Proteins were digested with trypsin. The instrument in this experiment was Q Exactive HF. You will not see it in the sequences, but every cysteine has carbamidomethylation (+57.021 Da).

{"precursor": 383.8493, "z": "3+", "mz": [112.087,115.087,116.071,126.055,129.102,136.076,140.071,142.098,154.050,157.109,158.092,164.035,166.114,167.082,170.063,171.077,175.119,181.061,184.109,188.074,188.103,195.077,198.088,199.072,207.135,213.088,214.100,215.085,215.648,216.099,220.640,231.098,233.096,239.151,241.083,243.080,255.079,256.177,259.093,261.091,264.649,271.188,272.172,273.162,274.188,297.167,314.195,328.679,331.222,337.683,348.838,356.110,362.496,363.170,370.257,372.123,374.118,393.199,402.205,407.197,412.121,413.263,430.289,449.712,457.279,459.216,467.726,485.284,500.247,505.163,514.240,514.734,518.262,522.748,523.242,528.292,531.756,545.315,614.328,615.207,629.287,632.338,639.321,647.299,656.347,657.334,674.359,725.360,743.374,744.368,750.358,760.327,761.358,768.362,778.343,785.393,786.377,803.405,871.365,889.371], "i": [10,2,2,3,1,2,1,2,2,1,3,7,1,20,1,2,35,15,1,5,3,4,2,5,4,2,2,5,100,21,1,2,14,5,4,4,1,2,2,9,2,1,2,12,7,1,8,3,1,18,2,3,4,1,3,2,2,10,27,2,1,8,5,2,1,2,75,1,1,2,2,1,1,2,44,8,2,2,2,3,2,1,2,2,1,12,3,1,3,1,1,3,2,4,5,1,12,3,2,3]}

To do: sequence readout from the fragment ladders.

The 3+ precursor ion, m/z 383.8493, has neutral mass 1148.526 Da.

y ladder, read from the C-terminal end, beginning with water plus a proton (19.018):
y1 175.119: +156.101 = R
y2 331.222: +156.103 = R
y3 430.289: +99.067 = V
y4 545.315: +115.026 = D
y5 674.359: +129.044 = E
y6 803.405: +129.046 = E
Taking the last y ion from MH+ leaves 346.13 = perhaps C(+57.02) + W (order unknown)

The steps fix (346.13 Da)EEDVRR, where a mass stands for residues that they leave open.

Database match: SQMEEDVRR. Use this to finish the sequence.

Gap 346.13 -> SQM (346.131)
Peptide mass: 1148.524 Da (calculated).

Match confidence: 99%
Peak assignments:
215.648: y3++
467.726: y7++
523.242: y8-NH3++
175.119: y1
402.205: y6++
216.099: b2
337.683: y5++
233.096: int ME-CO
273.162: y4++
786.377: y6-NH3
657.334: y5-NH3
393.199: y6-H2O++
112.087: imm R-NH3
261.091: int ME
528.292: y4-NH3
314.195: y2-NH3
413.263: y3-NH3
199.072: b2-NH3
430.289: y3
241.083: int EE-H2O
207.135: y3-NH3++
243.080: int ME-H2O
328.679: y5-H2O++
356.110: int EED-H2O
803.405: y6
674.359: y5
188.103: a2
158.092: y1-NH3
459.216: y7-NH3++
505.163: int MEED
198.088: b2-H2O
545.315: y4
259.093: int EE
531.756: y8++
256.177: int VR
374.118: int EED
264.649: y4-NH3++
522.748: y8-H2O++
231.098: int EE-CO
166.114: y2++
157.109: y1-H2O
331.222: y2
500.247: int EDVR
656.347: y5-H2O
785.393: y6-H2O